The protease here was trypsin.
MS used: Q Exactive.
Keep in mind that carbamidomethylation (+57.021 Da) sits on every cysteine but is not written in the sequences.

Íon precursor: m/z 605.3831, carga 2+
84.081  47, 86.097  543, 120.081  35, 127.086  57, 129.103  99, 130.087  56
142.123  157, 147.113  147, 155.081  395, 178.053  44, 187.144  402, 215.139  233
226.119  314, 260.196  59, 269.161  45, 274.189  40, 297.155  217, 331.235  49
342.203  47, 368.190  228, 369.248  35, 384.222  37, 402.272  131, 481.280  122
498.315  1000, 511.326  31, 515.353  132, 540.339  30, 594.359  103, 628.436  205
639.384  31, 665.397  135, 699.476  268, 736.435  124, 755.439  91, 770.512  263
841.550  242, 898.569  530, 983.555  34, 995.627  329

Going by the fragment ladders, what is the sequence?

The neutral mass calculated from the precursor m/z 605.3831 and charge 2+ is 1208.752 Da.

y series, reading in from the C-terminus, initial value water plus a proton (19.018):
y1 147.113: +128.095 = K
y2 260.196: +113.083 = L/I
y3 331.235: +71.039 = A
y4 402.272: +71.037 = A
y5 515.353: +113.081 = L/I
y6 628.436: +113.083 = L/I
y7 699.476: +71.040 = A
y8 770.512: +71.036 = A
y9 841.550: +71.038 = A
y10 898.569: +57.019 = G
y11 995.627: +97.058 = P
Taking the last y ion from MH+ leaves 214.13 = possibly L/I + T (order not shown)

That gives {214.13}PGAAALLAALK; these steps do not settle the rest. Any L could be I.

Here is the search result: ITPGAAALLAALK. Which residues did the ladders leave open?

Gap 214.13 -> IT (214.132)
Total: 1208.749 Da calculated, 1208.752 Da from the precursor.

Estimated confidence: high, 99%
Fragment assignments: 84.081 [imm(K-NH3)], 86.097 [imm(L/I)], 127.086 [int. PG-CO], 129.103 [y1-H2O], 130.087 [y1-NH3], 147.113 [y1], 155.081 [int. PG], 187.144 [a2], 215.139 [b2], 226.119 [int. PGA], 260.196 [y2], 297.155 [int. PGAA], 331.235 [y3], 368.190 [int. PGAAA], 369.248 [int. AALL], 402.272 [y4], 481.280 [int. PGAAAL], 498.315 [y11++], 515.353 [y5], 628.436 [y6], 699.476 [y7], 770.512 [y8], 841.550 [y9], 898.569 [y10], 995.627 [y11]